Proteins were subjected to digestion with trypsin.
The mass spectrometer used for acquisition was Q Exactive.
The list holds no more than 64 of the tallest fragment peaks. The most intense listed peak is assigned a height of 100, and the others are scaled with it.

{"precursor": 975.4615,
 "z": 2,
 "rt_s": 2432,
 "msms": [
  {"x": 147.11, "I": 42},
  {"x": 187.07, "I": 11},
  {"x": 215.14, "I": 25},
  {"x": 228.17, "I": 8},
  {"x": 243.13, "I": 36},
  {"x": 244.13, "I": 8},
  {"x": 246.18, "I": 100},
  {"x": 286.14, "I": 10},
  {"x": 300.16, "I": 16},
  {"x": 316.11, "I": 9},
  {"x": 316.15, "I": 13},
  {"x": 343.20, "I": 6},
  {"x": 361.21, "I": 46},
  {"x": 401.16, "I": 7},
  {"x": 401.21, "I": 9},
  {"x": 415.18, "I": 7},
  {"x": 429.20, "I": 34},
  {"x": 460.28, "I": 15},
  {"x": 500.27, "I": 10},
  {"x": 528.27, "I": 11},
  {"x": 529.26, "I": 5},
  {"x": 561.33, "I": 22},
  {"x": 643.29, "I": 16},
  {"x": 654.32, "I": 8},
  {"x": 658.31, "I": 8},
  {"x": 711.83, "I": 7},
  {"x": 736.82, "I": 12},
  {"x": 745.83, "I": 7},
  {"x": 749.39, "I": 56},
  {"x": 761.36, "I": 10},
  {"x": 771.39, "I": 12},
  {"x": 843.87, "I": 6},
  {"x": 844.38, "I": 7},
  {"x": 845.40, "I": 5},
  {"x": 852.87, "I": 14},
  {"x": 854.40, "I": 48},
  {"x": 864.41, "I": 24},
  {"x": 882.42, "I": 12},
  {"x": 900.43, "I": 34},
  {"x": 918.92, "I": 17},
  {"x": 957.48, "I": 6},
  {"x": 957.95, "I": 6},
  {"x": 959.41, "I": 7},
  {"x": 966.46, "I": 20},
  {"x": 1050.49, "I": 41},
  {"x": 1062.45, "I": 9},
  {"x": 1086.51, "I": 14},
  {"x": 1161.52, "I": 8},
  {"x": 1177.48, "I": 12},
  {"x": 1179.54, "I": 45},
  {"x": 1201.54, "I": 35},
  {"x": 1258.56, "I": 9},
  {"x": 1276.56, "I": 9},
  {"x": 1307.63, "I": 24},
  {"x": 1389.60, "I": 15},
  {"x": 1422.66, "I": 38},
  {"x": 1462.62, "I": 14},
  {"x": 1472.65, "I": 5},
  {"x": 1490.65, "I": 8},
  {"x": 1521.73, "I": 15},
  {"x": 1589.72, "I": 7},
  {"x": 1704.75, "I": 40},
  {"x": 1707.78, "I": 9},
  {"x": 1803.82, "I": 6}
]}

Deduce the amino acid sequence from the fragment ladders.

The neutral mass of the precursor (m/z 975.4615, 2+) is 1948.908 Da.

y ions read from the C-terminal end; the starting point is water plus a proton (19.018):
y1 147.11: +128.09 = K
y2 246.18: +99.07 = V
y3 361.21: +115.03 = D
y4 460.28: +99.07 = V
y5 561.33: +101.05 = T
y7 749.39: +188.06 = a gap that may be G + M, or S + T (this step gives no order)
y8 864.41: +115.02 = tentatively D
y9 1050.49: +186.08 = W
y10 1179.54: +129.05 = E
y11 1307.63: +128.09 = K
y12 1422.66: +115.03 = D
y13 1521.73: +99.07 = V
y15 1707.78: +186.05 = a gap that may be A + D, or E + G (this step gives no order)
From the final y ion to the full peptide (MH+): 242.14 = a gap that may be E + L/I, or K + N (this step gives no order)

b ladder, starting at 1.007 for a proton, read from the N-terminus:
b2 243.13: +242.12 = a gap that may be E + L/I, or K + N (this step gives no order)
b3 300.16: +57.03 = G
b4 429.20: +129.04 = E
b5 528.27: +99.07 = V
b6 643.29: +115.02 = D
b7 771.39: +128.10 = K
b8 900.43: +129.04 = E
b9 1086.51: +186.08 = W
b10 1201.54: +115.03 = tentatively D
b11 1258.56: +57.02 = G
b12 1389.60: +131.04 = M
b13 1490.65: +101.05 = T
b14 1589.72: +99.07 = V
b15 1704.75: +115.03 = D
b16 1803.82: +99.07 = V
Subtract the last b ion from the whole peptide (MH+, less water): 128.09 = K

Combined: (242.12 Da)GEVDKEW(115.03 Da)GMTVDVK. These steps give only the mass of each gap.

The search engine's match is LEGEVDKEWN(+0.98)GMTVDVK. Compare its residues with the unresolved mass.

242.12 Da is LE, whose residues add up to 242.127.
115.03 Da is N(+0.98), whose residues add up to 115.027.
Peptide mass: 1948.909 Da (calculated).

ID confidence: 99%
Explained peaks: 147.11 -> y1 | 187.07 -> int. EG | 215.14 -> a2 | 228.17 -> y2-H2O | 243.13 -> b2 | 244.13 -> int. DK | 246.18 -> y2 | 286.14 -> int. GEV | 300.16 -> b3 | 316.11 -> int. EGE | 316.15 -> int. TVD | 343.20 -> y3-H2O | 361.21 -> y3 | 415.18 -> int. EGEV | 429.20 -> b4 | 460.28 -> y4 | 500.27 -> a5 | 528.27 -> b5 | 529.26 -> b5 iso1 | 561.33 -> y5 | 643.29 -> b6 | 654.32 -> y11^2 | 711.83 -> y12^2 | 736.82 -> b13-H2O^2 | 745.83 -> b13^2 | 749.39 -> y7 | 761.36 -> y13^2 | 771.39 -> b7 | 843.87 -> b15-H2O^2 | 844.38 -> b15-H2O^2 iso1 | 845.40 -> y15-H2O^2 | 852.87 -> b15^2 | 854.40 -> y15^2 | 864.41 -> y8 | 882.42 -> b8-H2O | 900.43 -> b8 | 918.92 -> y16^2 | 966.46 -> prec-H2O^2 | 1050.49 -> y9 | 1086.51 -> b9 | 1161.52 -> y10-H2O | 1179.54 -> y10 | 1201.54 -> b10 | 1258.56 -> b11 | 1307.63 -> y11 | 1389.60 -> b12 | 1422.66 -> y12 | 1472.65 -> b13-H2O | 1490.65 -> b13 | 1521.73 -> y13 | 1589.72 -> b14 | 1704.75 -> b15 | 1707.78 -> y15 | 1803.82 -> b16